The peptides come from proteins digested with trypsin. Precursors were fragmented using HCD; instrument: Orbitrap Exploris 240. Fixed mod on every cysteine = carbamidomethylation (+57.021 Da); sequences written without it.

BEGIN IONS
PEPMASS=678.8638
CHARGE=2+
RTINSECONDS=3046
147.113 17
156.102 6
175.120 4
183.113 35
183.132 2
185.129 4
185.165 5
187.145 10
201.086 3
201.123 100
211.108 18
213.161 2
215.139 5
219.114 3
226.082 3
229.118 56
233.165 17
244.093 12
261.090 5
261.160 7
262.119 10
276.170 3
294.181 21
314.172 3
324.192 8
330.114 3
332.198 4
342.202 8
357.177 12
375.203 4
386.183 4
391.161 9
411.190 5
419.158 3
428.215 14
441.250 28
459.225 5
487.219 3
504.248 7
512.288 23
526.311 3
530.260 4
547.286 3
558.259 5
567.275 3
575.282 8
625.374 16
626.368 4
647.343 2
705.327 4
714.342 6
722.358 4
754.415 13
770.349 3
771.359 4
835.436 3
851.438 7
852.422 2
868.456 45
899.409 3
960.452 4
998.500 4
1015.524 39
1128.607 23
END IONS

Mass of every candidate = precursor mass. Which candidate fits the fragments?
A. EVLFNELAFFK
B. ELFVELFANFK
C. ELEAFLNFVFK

The peptide is EVLFNELAFFK (A).

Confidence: 0.99
Interpreted peaks:
| m/z | ion |
|---|---|
| 147.113 | y1 |
| 185.129 | internal-LA |
| 185.165 | internal-VL-28 |
| 201.123 | a2 |
| 211.108 | b2-18 |
| 213.161 | internal-VL |
| 219.114 | internal-AF |
| 226.082 | internal-NE-18 |
| 229.118 | b2 |
| 233.165 | internal-LF-28 |
| 244.093 | internal-NE |
| 261.160 | internal-LF |
| 262.119 | internal-FN |
| 276.170 | y2-18 |
| 294.181 | y2 |
| 314.172 | internal-ELA |
| 324.192 | b3-18 |
| 332.198 | internal-LAF |
| 342.202 | b3 |
| 357.177 | internal-NEL |
| 375.203 | internal-LFN |
| 391.161 | internal-FNE |
| 428.215 | internal-NELA |
| 441.250 | y3 |
| 504.248 | internal-LFNE |
| 512.288 | y4 |
| 625.374 | y5 |
| 714.342 | b6-18 |
| 754.415 | y6 |
| 851.438 | y7-17 |
| 868.456 | y7 |
| 998.500 | y8-17 |
| 1015.524 | y8 |
| 1128.607 | y9 |